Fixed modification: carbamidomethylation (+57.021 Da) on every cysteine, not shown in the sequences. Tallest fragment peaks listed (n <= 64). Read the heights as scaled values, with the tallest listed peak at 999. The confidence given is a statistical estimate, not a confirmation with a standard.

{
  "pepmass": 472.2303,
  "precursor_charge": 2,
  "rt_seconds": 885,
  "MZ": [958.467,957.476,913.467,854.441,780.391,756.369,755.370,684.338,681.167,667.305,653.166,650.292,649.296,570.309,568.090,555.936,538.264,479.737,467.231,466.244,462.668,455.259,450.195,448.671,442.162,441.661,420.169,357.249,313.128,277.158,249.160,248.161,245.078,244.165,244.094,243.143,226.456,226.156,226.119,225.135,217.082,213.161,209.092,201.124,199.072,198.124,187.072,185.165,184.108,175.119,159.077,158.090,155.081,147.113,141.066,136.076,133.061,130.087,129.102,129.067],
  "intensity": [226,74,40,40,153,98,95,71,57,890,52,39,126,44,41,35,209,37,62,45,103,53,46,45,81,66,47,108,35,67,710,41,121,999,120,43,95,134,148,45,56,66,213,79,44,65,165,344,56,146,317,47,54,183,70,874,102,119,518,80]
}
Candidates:
1. YIEAYER, 98%
Molecular formula: C43H62N10O14
Calculated mass: 942.4447 Da
Precursor error: +1.4 ppm
Matched intensity: 36%
Precursor neutral mass: 942.446 Da
Assigned peaks: 136.08: immonium Y, 158.09: y1-NH3, 175.12: y1, 249.16: a2, 277.16: b2, 450.20: y3-NH3, 467.23: y3, 538.26: y4, 649.30: y5-H2O, 667.31: y5, 780.39: y6
Further peaks fit a co-eluting peptide: DAGADEVADAHVDK, charge 3, m/z 471.55; its peaks: 147.11: y1, 187.07: b2, 244.09: b3, 684.34: y6, 755.37: y7, 854.44: y8

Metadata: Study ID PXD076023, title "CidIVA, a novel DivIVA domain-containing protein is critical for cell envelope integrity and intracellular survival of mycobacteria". Recorded for this sample: organism: Mycobacterium smegmatis; material: cell lysate immunoprecipitate; treatment: anti-FLAG pull-down; time: 12 h growth. Digest: trypsin. MS2 spectra: HCD, acquired on orbitrap.